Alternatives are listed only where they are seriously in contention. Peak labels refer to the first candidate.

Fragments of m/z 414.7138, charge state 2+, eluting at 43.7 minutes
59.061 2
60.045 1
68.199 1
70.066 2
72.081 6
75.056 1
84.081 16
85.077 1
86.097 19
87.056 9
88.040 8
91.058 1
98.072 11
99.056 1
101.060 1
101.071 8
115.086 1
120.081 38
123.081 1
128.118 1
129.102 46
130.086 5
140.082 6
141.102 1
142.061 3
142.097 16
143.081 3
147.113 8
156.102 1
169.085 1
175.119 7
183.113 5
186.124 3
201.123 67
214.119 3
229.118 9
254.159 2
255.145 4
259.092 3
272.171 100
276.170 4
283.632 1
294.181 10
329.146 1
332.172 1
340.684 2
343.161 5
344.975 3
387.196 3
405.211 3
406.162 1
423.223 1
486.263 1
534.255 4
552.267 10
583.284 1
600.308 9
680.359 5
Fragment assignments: y_1 +R at 175.119, y_2 +P at 272.171, y_3 +D at 387.196, y_4 +V at 486.263, y_5 +N at 600.308, b_2 +DL at 229.118, b_3 +N at 343.161, y_2-H2O at 254.159, y_2-NH3 at 255.145, y_5-NH3 at 583.284, a_1 at 88.040, a_2 at 201.123, internal-NV-CO at 186.124, internal-NV at 214.119, internal-NVD at 329.146, imm. P at 70.066, imm. V at 72.081, imm. L/I at 86.097, imm. N at 87.056
Proposed sequence: DLNVDPR - 0.99
Modified residues: none
Elemental formula: C34H57N11O13
Calculated monoisotopic mass: 827.4137 Da
Error: -0.8 ppm
Share of listed intensity explained: 53%
Cleavages seen: 5 of 6
Protein match: Methyltransferase type 11 domain-containing protein (CHLRE_06g278236v5, A0A2K3DPB0)
Protein positions: 150-156
Residues the ladder does not order: D1-L2

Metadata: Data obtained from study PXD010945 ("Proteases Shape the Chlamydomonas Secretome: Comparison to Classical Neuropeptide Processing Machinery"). In terms of species, the sample is from Chlamydomonas reinhardtii. Recorded for this sample: material: soluble secretome of mating gametes; extract: SDS-PAGE gel slice, tryptic digest. The protease here was trypsin. For these measurements the instrument was Orbitrap Fusion.